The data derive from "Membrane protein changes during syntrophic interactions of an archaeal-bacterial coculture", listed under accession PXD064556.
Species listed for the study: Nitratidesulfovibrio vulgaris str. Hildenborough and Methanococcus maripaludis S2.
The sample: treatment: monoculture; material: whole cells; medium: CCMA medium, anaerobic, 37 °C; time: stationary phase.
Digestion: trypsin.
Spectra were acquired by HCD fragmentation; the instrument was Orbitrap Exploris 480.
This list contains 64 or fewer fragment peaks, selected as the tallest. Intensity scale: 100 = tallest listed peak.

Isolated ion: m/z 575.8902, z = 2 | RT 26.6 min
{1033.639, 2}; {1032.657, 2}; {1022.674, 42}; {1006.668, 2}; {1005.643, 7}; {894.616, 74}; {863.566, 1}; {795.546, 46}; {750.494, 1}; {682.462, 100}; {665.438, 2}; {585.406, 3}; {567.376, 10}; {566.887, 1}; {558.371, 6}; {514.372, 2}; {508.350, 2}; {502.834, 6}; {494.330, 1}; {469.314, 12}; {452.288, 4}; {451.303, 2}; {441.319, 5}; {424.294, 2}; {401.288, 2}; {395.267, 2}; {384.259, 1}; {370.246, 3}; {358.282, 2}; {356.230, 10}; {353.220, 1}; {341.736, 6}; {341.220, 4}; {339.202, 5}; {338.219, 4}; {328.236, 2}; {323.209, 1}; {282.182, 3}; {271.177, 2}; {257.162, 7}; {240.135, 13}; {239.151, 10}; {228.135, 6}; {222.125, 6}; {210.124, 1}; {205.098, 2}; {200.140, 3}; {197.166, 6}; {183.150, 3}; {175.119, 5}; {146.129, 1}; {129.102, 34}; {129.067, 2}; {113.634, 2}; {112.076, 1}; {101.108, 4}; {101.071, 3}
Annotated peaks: y6+ at 682.462 | y8+ at 894.616 | y7+ at 795.546 | y9+ at 1022.674 | b2-NH3+ at 240.135 | b4+ at 469.314 | b3+ at 356.230 | b2-H2O+ at 239.151 | p-NH3++ at 567.376 | y9-NH3+ at 1005.643 | b2+ at 257.162 | internal QV at 228.135 | y6++ at 341.736 | a4+ at 441.319 | b3-NH3+ at 339.202 | y1+ at 175.119 | internal QVL at 341.220 | a1+ at 101.108 | b3-H2O+ at 338.219 | b4-NH3+ at 452.288 | internal QV-CO at 200.140 | Imm-Q at 101.071 | y5+ at 585.406 | internal LPA at 282.182 | y3+ at 401.288 | y4+ at 514.372 | y6-NH3+ at 665.438 | internal LPAI at 395.267 | a3+ at 328.236 | b4-H2O+ at 451.303 | internal PAIII at 508.350 | y2-NH3+ at 271.177 | p-H2O++ at 566.887 | b8+ at 863.566 | b7+ at 750.494 | y3-NH3+ at 384.259
Assignment: KQVLPAIIIR [99%]
Chemical formula: C54H99N15O12 | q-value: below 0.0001 | Species: Methanococcus maripaludis | Residues the ladder does not order: none